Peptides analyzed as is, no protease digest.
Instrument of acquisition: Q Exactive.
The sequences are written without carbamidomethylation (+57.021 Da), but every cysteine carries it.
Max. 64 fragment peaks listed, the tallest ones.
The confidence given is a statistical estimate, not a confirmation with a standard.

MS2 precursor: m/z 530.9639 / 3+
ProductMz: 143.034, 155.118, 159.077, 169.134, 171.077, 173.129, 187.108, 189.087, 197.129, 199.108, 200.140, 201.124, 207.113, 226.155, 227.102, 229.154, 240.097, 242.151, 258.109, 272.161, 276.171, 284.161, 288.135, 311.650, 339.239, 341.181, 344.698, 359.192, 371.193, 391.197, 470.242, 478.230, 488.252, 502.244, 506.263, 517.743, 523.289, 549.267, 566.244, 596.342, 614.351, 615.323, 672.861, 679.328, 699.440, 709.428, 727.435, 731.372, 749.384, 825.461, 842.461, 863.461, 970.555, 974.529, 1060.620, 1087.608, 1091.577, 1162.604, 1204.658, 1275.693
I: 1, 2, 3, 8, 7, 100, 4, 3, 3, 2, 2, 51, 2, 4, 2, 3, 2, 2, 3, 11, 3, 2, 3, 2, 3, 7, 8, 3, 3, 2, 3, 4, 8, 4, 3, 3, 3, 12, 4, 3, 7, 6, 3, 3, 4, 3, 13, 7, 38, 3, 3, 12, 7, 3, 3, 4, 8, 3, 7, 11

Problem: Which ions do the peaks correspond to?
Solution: y2 at 229.15, b2 at 201.12, b3 at 272.16, b4 at 359.19, b5 at 506.26, b7 at 749.38, b9 at 974.53, b10 at 1087.61, b12 at 1275.69, y7-H2O at 727.44, y8-NH3 at 825.46, b4-H2O at 341.18, b5-H2O at 488.25, b7-H2O at 731.37, b13-H2O^2+ at 672.86, a2 at 173.13, internal AS at 159.08, internal ST-H2O at 171.08, internal ST at 189.09, internal PK at 226.16, internal FK at 276.17, internal PKI at 339.24, internal FKD at 391.20, internal SFKD at 478.23, internal PKISTS at 614.35

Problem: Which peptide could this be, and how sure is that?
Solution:
* SIASFKDPKISTSLP [near certain, 99%]

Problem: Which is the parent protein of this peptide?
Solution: Plastin-2 (Lcp1, Q61233, Mus musculus), residues 537 to 551.

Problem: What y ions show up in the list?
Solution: y2.